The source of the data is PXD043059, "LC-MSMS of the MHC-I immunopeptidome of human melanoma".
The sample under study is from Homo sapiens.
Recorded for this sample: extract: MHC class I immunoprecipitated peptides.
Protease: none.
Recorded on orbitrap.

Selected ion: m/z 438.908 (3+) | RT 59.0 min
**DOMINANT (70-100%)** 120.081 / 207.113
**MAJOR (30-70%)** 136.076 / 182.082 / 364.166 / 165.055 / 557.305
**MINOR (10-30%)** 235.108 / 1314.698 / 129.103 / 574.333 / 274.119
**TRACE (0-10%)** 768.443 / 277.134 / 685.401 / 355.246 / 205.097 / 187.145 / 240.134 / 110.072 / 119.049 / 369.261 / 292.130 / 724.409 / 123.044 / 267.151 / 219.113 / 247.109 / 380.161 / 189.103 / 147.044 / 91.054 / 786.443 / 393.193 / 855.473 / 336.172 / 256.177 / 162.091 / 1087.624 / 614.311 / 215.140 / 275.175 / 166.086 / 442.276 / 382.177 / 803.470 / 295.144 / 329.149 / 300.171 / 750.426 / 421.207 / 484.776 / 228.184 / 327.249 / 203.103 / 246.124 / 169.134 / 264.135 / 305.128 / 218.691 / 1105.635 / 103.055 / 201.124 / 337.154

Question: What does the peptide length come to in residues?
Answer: It has 11 residues.

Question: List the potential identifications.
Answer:
1. RVVSDKTLSFY	confident

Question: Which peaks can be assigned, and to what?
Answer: y1 182.082; y2 329.149; b2 256.177; b3 355.246; b4 442.276; b5 557.305; b6 685.401; b7 786.443; b7-H2O 768.443; b9-H2O++ 484.776; a2 228.184; a3 327.249; p 1314.698; TL-CO internal 187.145; LS internal 201.124; SF-CO internal 207.113; TL internal 215.140; SF internal 235.108; imm(F) 120.081; imm(Y) 136.076